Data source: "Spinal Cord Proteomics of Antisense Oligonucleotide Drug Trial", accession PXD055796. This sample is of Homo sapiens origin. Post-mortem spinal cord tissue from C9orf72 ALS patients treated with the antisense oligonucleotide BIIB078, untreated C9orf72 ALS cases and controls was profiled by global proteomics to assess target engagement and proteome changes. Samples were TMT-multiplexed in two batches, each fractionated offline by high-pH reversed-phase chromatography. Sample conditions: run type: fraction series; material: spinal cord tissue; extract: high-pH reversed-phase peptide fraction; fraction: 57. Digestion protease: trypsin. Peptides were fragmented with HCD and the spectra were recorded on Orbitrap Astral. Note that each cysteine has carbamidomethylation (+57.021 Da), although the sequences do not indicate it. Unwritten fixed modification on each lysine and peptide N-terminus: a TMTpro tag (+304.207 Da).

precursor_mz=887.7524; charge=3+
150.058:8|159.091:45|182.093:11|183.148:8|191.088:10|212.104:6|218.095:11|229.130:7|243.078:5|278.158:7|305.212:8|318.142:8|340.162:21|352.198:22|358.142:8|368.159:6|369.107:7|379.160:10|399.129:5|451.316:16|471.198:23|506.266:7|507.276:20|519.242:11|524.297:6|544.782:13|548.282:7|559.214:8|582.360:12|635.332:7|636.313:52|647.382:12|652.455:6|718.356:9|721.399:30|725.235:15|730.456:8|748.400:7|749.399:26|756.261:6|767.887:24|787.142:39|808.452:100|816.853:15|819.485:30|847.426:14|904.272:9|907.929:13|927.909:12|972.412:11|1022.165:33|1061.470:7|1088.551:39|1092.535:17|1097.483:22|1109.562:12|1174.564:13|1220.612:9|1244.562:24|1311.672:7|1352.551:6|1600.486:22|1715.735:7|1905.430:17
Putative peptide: SDELPNQMSMDDWPEMK, firm, 99%
Elemental formula: C101[13C]14H179N23[15N]4O38S3 | Precursor mass error: -2.4 ppm | Cleavages seen: 8 of 16 | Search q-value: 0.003 | Taxon: Homo sapiens
Explained peaks: 159.091 = immonium W; 305.212 = tag ion; 340.162 = int(PNQ); 358.142 = int(PEM); 451.316 = y1; 471.198 = int(PNQM); 507.276 = b2; 582.360 = y2; 636.313 = b3; 721.399 = a4; 749.399 = b4; 808.452 = y4; 1088.551 = b7; 1092.535 = y6-NH3; 1109.562 = y6